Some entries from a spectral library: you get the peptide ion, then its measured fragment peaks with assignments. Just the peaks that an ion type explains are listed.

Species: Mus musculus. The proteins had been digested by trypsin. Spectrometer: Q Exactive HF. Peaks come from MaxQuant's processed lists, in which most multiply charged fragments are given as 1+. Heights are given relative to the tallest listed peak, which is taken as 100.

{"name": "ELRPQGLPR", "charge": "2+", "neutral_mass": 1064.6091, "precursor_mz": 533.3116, "mz": [175.119, 215.139, 255.145, 272.172, 399.235, 667.388, 766.458, 794.453, 936.574, 1065.616], "rel_int": [3, 1, 3, 1, 1, 8, 2, 2, 13, 100], "annotation": ["y1", "a2", "y2-17", "y2", "b3", "y6", "a7", "b7", "y8", "precursor"]}
Confidence: 0.99

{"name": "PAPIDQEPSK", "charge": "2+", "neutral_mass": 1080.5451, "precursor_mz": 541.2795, "mz": [141.102, 147.113, 169.097, 183.149, 211.144, 326.171, 331.198, 373.135, 442.230, 492.754, 570.288, 571.274, 583.273, 588.301, 703.326, 816.409, 913.463, 984.503], "rel_int": [17, 4, 16, 12, 4, 4, 14, 2, 2, 1, 2, 1, 9, 4, 22, 14, 100, 6], "annotation": ["a2", "y1", "b2", "internal-PI-28", "internal-PI", "internal-PID", "y3", "internal-DQE", "y4-18", "y9(2+)", "y5-18", "y5-17", "internal-PIDQE", "y5", "y6", "y7", "y8", "y9"]}
Confidence: 0.99